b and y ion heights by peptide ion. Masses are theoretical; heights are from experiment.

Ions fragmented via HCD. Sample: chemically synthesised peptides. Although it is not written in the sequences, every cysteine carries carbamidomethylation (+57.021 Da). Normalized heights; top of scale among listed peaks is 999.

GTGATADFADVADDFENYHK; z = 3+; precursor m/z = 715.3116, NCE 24
147.113	71	y1
159.076	352	b2
216.098	92	b3
284.172	102	y2
287.135	300	b4
388.183	125	b5
419.198	60	y6^2
447.235	35	y3
459.220	56	b6
476.712	44	y7^2
534.225	77	y8^2
561.278	103	y4
569.744	112	y9^2
574.247	37	b7
619.278	142	y10^2
676.791	105	y11^2
690.321	159	y5
712.310	223	y12^2
721.315	29	b8
785.844	287	y13^2
792.352	16	b9
837.389	106	y6
843.358	606	y14^2
878.876	734	y15^2
929.400	999	y16^2
952.416	130	y7
964.919	146	y17^2
993.429	597	y18^2
1006.448	20	b11
1067.443	257	y8
1138.480	365	y9
1237.548	98	y10
1352.575	117	y11
1423.612	51	y12
1570.681	17	y13

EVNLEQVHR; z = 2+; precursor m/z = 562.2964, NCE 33
175.119	380	y1
229.118	217	b2
270.156	13	y4^2
312.178	420	y2
334.677	28	y5^2
343.161	294	b3
391.219	128	y6^2
411.246	310	y3
448.241	352	y7^2
456.245	49	b4
497.775	104	y8^2
539.305	570	y4
585.288	27	b5
668.347	999	y5
713.346	12	b6
781.432	442	y6
812.415	17	b7
895.474	999	y7
949.474	24	b8
994.543	19	y8

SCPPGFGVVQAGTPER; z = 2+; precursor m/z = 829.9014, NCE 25
175.119	9	y1
248.070	42	b2
345.123	7	b3
401.214	19	y3
442.175	4	b4
502.262	4	y4
559.283	11	y5
630.321	5	y6
646.265	15	b6
657.844	18	y13^2
706.370	999	y14^2
758.379	12	y7
786.385	5	y15^2
802.355	13	b8
857.448	19	y8
901.424	5	b9
956.516	6	y9
1013.537	33	y10
1100.519	4	b11
1217.627	13	y12
1258.589	5	b13
1314.680	41	y13
1411.733	50	y14